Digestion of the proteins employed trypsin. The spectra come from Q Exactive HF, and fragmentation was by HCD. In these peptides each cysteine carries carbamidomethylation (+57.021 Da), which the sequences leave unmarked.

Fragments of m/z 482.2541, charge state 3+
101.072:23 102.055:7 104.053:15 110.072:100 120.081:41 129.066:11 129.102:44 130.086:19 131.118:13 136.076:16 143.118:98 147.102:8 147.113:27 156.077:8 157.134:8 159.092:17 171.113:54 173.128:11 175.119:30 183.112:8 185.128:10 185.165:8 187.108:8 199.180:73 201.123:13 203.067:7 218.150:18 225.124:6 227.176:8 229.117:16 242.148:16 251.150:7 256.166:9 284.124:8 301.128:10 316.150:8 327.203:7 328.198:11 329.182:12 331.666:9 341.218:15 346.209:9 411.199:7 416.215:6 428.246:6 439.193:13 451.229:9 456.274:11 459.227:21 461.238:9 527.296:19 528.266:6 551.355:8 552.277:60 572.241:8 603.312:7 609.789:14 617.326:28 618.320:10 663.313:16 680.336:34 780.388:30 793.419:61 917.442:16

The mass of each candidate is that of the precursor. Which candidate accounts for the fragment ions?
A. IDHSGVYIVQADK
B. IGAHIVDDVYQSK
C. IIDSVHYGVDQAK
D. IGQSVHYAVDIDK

C
The number of matched b and y ions is 3 for A, 3 for B, 11 for C and 2 for D.

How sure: secure
Assignments: 101.07 (imm(Q)); 110.07 (imm(H)); 129.10 (y1-H2O); 130.09 (y1-NH3); 136.08 (imm(Y)); 147.11 (y1); 199.18 (a2); 201.12 (y2-NH3); 218.15 (y2); 227.18 (b2); 316.15 (int IDS); 328.20 (y3-H2O); 329.18 (y3-NH3); 346.21 (y3); 439.19 (int DSVH); 459.23 (y8 2+); 461.24 (y4); 552.28 (y10 2+); 609.79 (y11 2+); 617.33 (y6); 780.39 (y7); 917.44 (y8)